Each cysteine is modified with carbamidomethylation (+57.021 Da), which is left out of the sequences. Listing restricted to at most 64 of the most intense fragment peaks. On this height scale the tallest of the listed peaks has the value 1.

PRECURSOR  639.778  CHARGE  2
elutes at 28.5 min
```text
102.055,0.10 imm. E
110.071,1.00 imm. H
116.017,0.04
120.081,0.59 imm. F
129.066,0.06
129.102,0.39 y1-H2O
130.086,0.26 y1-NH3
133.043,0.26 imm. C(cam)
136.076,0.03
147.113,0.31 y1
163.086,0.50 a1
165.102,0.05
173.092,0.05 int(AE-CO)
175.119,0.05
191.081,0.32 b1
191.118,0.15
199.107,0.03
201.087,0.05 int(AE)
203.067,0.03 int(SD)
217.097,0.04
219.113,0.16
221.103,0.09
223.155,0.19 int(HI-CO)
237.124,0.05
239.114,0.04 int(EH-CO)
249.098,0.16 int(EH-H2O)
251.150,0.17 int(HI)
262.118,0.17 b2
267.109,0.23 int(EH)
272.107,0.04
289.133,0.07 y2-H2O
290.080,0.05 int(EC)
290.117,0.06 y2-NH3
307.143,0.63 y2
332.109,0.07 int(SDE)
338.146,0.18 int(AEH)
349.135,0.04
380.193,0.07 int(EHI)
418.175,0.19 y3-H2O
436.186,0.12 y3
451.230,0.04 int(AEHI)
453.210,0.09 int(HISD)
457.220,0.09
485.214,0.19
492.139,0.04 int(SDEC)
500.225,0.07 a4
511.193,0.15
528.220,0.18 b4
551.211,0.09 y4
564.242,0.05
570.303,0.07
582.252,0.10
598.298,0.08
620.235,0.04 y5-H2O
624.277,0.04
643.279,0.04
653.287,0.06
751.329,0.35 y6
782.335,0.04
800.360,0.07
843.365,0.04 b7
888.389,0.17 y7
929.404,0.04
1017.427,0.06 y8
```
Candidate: (+43.01)-FAEHISDECK
Certainty: 0.99
Modified residues: carbamylation on the N-terminus; Cleavages seen: 8 of 9; Source protein: Large ribosomal subunit protein uL3 (RPL3, P39023); Precursor neutral mass: 1277.541 Da; Residues the ladder does not order: I5-S6

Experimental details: Species of origin: Homo sapiens. Fragmentation used: HCD.